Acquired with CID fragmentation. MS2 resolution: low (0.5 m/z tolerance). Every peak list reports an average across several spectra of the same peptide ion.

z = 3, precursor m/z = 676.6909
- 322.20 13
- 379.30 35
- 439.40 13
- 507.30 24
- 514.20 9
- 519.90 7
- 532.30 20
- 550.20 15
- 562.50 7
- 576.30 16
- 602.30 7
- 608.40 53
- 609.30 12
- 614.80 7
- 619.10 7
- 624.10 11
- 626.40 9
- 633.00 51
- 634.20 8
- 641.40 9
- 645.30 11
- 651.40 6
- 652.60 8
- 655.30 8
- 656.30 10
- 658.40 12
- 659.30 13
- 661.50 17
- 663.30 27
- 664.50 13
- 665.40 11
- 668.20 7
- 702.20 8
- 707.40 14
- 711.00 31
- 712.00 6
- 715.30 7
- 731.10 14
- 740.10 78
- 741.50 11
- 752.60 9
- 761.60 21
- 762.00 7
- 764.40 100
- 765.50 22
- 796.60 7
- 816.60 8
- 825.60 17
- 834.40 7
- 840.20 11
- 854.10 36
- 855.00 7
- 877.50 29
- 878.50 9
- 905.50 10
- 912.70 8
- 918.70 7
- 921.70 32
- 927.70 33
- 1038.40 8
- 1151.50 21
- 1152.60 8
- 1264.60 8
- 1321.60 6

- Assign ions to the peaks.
  y2	322.20
y3	379.30
y4	507.30
y5	608.40
y6	707.40
y7	764.40
y8	877.50
y8^2+	439.40
y11^2+	626.40
y13^2+	740.10
y14^2+	796.60
y15^2+	840.20
y16^2+	921.70
b5	550.20
b6	663.30
b9	1038.40
b9^2+	519.90
b10	1151.50
b10^2+	576.30
b11	1264.60
b11^2+	633.00
b12	1321.60
b12^2+	661.50
b13^2+	711.00
b14^2+	761.60
b15^2+	825.60
b16^2+	854.10
b17^2+	927.70
y13-H2O^2+	731.10
y16-H2O^2+	912.70
b5-H2O	532.30
b6-H2O	645.30
b12-H2O^2+	652.60
b14-H2O^2+	752.60
b15-H2O^2+	816.60
b17-H2O^2+	918.70
y5 13C	609.30
y7 13C	765.50
y8 13C	878.50
b10 13C	1152.60

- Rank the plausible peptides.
  SVYSIINNM[Oxidation]IIGVTQGFR (confidence 99%)

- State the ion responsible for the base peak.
  The peak at m/z 764.40 comes from y7, that is, the last 7 residues (GVTQGFR), charge 1+.

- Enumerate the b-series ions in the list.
  b5, b6, b9, b10, b11, b12, b13, b14, b15, b16 and b17.

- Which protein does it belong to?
  Large ribosomal subunit protein uL6A (rpl901, Q10232), residues 70 to 87.